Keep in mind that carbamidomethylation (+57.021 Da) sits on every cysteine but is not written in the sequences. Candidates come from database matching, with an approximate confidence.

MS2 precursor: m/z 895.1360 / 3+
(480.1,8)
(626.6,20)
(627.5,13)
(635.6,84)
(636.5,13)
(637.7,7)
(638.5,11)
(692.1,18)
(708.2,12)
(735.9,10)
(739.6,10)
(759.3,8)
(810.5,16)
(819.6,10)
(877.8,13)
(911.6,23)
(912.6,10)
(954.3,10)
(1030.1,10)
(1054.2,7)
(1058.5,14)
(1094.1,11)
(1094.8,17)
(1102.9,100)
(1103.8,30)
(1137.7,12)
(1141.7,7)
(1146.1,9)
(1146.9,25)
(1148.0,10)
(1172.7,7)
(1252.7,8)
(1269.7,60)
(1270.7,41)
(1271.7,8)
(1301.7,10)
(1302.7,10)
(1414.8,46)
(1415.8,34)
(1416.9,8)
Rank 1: GGDYSPSIKPWILPNFTALVNHEK 99%
Theoretical neutral mass: 2682.3806 Da
Cleavages seen: 10 of 23
Protein match: Pyridine nucleotide-disulphide oxidoreductase (NWMN_1388, A0A0H3K8L5)
Species: Staphylococcus aureus
Precursor neutral mass: 2682.386 Da
Peak annotations: 1102.9 = y_19++ | 635.6 = y_11++ | 1269.7 = y_11 | 1414.8 = b_13 | 1270.7 = y_11 iso1 | 1415.8 = b_13 iso1 | 911.6 = y_8 | 692.1 = y_12++ | 810.5 = y_7 | 1058.5 = y_9 | 708.2 = b_13++ | 912.6 = y_8 iso1 | 739.6 = y_13-H2O++ or y_6 | 1301.7 = b_12 | 954.3 = y_16++ | 1146.1 = y_20++ | 1252.7 = y_11-NH3 | 480.1 = b_5 | 1054.2 = y_18++ | 1172.7 = y_10

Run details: The origin of the sample is Staphylococcus aureus subsp. aureus str. Newman. The peptides come from proteins digested with trypsin. Fragmentation type: CID. Fragment tolerance: 0.5 m/z.